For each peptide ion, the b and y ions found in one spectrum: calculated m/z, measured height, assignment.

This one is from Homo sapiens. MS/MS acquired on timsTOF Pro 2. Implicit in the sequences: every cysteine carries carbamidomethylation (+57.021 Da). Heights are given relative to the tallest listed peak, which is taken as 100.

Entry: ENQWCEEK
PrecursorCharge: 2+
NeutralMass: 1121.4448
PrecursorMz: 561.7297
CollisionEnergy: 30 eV
mzs: [276.155,372.151,405.198,565.229,718.261,751.308,847.304,879.367,993.409]
intensities: [46,38,42,100,46,81,48,22,30]
assignment: ["y2","b3","y3","y4","b5","y5","b6","y6","y7"]

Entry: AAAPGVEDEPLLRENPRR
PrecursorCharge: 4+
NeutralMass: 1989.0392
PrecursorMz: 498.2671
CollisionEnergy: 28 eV
mzs: [271.662,311.171,336.183,368.193,414.233,428.273,470.775,527.317,542.316,575.844,640.365,671.358,697.879,724.873,762.400,781.894,811.934,827.459,840.445,888.971,1150.680]
intensities: [13,7,9,8,9,18,10,18,11,56,100,17,36,13,61,4,2,3,46,8,5]
assignment: ["y4++","b4","y5++","b5","y6++","y3","y7++","y8++","y4","y9++","y10++","y5","y11++","b14++","y12++","b15++","y13++","y6","y14++","y15++","y9"]

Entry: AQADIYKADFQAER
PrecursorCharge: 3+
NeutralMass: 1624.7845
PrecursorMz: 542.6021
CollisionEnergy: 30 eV
mzs: [375.199,482.746,503.257,620.820,650.326,713.852,765.353,836.390,964.485,1127.548]
intensities: [59,83,33,97,86,100,91,72,21,11]
assignment: ["y3","y8++","y4","y10++","y5","y12++","y6","y7","y8","y9"]

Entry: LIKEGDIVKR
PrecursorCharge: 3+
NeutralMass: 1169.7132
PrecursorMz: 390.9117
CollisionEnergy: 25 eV
mzs: [303.214,402.282,408.732,472.780,515.366,630.393,656.361,687.415,816.457,944.552]
intensities: [24,76,86,69,100,24,53,82,32,34]
assignment: ["y2","y3","y7++","y8++","y4","y5","b6","y6","y7","y8"]

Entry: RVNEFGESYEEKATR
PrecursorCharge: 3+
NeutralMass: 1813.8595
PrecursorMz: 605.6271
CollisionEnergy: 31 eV
mzs: [475.299,492.243,499.262,604.341,703.352,733.384,832.395,896.447,919.427,983.479,1082.490,1169.543]
intensities: [59,84,100,82,62,63,71,58,76,22,64,65]
assignment: ["y4","y8++","b4","y5","b6","y6","b7","y7","b8","y8","b9","y10"]

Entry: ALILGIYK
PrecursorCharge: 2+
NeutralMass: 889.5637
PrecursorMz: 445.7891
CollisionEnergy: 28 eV
mzs: [310.176,423.260,480.282,593.366,706.450,819.534]
intensities: [58,3,64,100,59,41]
assignment: ["y2","y3","y4","y5","y6","y7"]

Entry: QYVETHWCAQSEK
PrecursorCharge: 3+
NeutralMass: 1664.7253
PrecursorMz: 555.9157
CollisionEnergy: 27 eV
mzs: [246.127,361.661,363.187,454.700,491.246,523.230,562.283,573.753,638.275,652.280,687.809,722.314,769.341,908.393,1045.452,1146.500]
intensities: [100,64,41,52,79,84,40,86,70,64,51,64,41,77,20,54]
assignment: ["y4++","y6++","y3","y7++","y4","y8++","y5","y9++","y10++","b10++","y11++","y6","y12++","y7","y8","y9"]

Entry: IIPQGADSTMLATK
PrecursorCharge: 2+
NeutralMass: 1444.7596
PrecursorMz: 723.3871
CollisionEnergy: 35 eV
mzs: [432.282,452.287,563.322,664.370,751.402,866.429,937.466,994.487,1122.546,1198.614,1219.599,1332.683]
intensities: [85,70,58,49,79,43,88,56,63,89,67,100]
assignment: ["y4","b4","y5","y6","y7","y8","y9","y10","y11","b12","y12","y13"]